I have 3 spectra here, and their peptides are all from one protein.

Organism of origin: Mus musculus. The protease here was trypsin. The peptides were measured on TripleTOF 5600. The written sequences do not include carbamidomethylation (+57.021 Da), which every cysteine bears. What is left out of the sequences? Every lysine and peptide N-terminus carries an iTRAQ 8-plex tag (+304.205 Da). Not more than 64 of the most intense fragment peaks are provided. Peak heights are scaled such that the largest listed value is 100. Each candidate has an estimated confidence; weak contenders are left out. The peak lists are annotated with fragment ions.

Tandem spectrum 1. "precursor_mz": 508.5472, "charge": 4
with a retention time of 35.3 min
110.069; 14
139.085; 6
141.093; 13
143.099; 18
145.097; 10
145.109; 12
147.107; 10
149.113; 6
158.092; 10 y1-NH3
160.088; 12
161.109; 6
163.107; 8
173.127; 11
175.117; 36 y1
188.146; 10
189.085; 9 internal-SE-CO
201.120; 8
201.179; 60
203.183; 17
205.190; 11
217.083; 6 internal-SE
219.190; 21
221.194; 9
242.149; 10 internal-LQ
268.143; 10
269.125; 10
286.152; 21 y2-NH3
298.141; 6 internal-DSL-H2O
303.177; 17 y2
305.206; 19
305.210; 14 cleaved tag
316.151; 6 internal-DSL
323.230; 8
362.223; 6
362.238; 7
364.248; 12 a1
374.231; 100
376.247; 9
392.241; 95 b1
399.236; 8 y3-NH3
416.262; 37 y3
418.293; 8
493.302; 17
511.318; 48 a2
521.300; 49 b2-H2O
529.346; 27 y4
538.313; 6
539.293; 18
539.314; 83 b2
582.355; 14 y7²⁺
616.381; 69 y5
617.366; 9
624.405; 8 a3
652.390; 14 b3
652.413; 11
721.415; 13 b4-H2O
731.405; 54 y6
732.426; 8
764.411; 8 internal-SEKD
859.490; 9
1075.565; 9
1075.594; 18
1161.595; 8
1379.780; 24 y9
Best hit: SFLSEKDSLLQR
Match probability: 99%
Also possible: nothing close

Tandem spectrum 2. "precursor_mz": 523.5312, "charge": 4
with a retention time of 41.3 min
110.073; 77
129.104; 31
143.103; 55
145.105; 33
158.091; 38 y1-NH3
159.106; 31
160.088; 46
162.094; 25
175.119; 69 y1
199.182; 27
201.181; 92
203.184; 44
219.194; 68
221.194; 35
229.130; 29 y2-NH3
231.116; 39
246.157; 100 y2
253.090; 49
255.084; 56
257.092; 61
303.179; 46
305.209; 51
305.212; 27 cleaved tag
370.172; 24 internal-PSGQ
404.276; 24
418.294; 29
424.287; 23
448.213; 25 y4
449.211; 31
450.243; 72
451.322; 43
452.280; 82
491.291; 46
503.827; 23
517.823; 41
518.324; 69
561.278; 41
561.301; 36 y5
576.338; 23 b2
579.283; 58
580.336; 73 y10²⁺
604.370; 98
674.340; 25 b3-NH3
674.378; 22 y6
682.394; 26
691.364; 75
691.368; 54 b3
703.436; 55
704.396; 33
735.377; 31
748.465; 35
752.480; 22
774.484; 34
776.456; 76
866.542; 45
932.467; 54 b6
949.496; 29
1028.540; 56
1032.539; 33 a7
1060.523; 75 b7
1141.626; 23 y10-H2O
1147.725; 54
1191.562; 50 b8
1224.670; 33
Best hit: RDDPSGQMLLLLSDAR
Match probability: 99%
Also possible: nothing close

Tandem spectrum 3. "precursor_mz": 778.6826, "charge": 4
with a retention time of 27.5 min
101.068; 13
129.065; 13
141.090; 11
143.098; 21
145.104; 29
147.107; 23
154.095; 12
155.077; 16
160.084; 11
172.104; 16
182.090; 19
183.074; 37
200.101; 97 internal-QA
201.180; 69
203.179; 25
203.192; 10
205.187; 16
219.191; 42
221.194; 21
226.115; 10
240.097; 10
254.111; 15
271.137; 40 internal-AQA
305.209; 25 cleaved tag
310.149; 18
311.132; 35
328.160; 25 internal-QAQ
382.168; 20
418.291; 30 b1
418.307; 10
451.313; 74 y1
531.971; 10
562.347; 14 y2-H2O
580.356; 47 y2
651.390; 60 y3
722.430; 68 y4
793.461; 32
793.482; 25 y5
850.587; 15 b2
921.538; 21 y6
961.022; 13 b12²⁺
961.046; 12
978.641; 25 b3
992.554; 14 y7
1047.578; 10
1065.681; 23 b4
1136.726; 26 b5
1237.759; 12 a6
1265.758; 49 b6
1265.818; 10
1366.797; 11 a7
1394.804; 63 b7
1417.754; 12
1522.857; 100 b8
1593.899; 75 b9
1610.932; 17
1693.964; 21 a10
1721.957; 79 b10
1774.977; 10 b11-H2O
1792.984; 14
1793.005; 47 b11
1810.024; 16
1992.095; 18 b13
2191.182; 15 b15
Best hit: LKQSAEEQAQAQAQAQAAAEK
Match probability: 99%
Also possible: nothing close

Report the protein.
Plectin (Plec, Q9QXS1).